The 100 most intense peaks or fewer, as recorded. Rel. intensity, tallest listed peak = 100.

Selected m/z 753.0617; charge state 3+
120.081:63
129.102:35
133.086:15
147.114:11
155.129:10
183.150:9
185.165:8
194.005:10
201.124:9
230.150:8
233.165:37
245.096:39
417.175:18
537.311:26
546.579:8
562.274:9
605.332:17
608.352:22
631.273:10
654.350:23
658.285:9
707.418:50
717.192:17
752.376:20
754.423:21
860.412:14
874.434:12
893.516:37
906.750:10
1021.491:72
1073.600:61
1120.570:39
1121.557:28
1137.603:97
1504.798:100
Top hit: FITKDPDGFVPM[+15.9949]SVVASFRK
Est. probability: 90%
Mods: oxidation on M12
Elemental formula: C104H161N25O29S
Monoisotopic mass: 2256.1613 Da
Bond coverage: 9 of 19
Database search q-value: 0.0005
From protein: HTH La-type RNA-binding domain-containing protein (LOC100831659, I1I957)
Protein positions: 123-142
Organism: Brachypodium distachyon
Order not fixed by the main ion series: F1-D5, P6-G8, P11-M12, S13-V14, S17-R19
Fragment annotation: 1137.603 = y10, 1021.491 = b9, 120.081 = imm(F), 707.418 = y6, 1120.570 = b10, 245.096 = internal PM[+15.9949], 233.165 = a2, 893.516 = y8, 129.102 = y1-18, 537.311 = y4, 608.352 = y5, 417.175 = internal PDGF, 605.332 = b5, 874.434 = b8, 147.114 = y1, 230.150 = internal TK

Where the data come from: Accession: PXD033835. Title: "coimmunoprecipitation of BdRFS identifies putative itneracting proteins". The analysed material came from Brachypodium distachyon. Digestion of the proteins employed trypsin. The measurements were made on Q Exactive HF. The peak lists were processed by MaxQuant, which moves fragments of known charge to their 1+ m/z.